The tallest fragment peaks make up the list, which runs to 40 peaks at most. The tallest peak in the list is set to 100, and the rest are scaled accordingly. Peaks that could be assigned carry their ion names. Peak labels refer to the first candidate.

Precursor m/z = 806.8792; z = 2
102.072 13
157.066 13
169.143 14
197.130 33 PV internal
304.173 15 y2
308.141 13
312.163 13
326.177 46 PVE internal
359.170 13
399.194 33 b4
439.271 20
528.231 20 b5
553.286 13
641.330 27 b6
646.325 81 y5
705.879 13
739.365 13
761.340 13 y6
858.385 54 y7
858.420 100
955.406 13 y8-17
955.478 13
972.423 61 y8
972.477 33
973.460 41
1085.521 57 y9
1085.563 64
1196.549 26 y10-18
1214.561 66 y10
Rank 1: SDPVEINPDNVEER 0.99
Chemical formula: C66H105N19O28; Monoisotopic mass: 1611.7376 Da; Backbone bonds with an ion: 7 of 13; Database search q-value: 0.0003

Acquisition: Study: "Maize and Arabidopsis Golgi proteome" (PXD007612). Species listed for the study: Arabidopsis thaliana and Zea mays. The study compares the proteomes of ER and Golgi membranes isolated by flotation centrifugation from etiolated maize coleoptiles and young Arabidopsis leaves, focusing on cell wall synthesis enzymes. Maize Golgi membranes were further separated by free-flow electrophoresis into fractions to examine how the proteins are distributed across them. The proteins were cleaved with trypsin. The peptides were measured on TripleTOF 5600.